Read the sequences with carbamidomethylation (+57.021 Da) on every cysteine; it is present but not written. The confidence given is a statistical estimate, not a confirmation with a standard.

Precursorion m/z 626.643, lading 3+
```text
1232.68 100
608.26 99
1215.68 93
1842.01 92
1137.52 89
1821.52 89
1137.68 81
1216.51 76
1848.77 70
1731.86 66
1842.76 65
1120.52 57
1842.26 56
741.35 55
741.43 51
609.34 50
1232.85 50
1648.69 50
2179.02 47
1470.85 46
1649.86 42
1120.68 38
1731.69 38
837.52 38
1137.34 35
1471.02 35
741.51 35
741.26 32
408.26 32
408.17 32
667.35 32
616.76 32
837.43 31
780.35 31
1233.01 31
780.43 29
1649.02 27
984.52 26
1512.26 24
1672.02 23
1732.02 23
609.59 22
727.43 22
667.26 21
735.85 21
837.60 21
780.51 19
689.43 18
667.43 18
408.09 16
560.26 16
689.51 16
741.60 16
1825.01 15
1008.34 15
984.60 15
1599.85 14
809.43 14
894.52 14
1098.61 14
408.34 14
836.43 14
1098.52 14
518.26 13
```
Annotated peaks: y3 408.26 | b11-H2O++ 560.26 | b7 667.35 | b14++ 735.85 | y6 741.35 | b8 780.35 | b15++ 809.43 | b9 894.52 | y8 984.52 | b10 1008.34 | y9 1098.61 | b11 1137.52 | b14 1470.85 | b15-H2O 1599.85 | b16 1731.86
Interpretation: GHGQTSVLNNELGYFNK - 99%
Share of listed intensity explained: 20%; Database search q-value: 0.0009; Protein match: Prolyl oligopeptidase family protein (TS59_0918, A0AAE2EIR5); Protein positions: 63-79; Neutral mass: 1876.907 Da

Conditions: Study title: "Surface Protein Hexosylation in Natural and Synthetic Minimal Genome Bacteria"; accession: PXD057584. The study's record names Mycoplasmoides genitalium G37 and Mycoplasma mycoides subsp. capri str. GM12. Recorded for this sample: strain: JCVI-Syn3A; material: membrane-enriched cell fraction; genotype: synthetic minimal genome; medium: SP4 medium with 3 mg/mL maltose; time: stationary phase; extract: trypsin/Lys-C digest, C18 cleanup. Protease used: trypsin. What were the spectra measured on? LTQ Orbitrap Velos Pro. Fragment masses are of low resolution, good to about 0.5 m/z.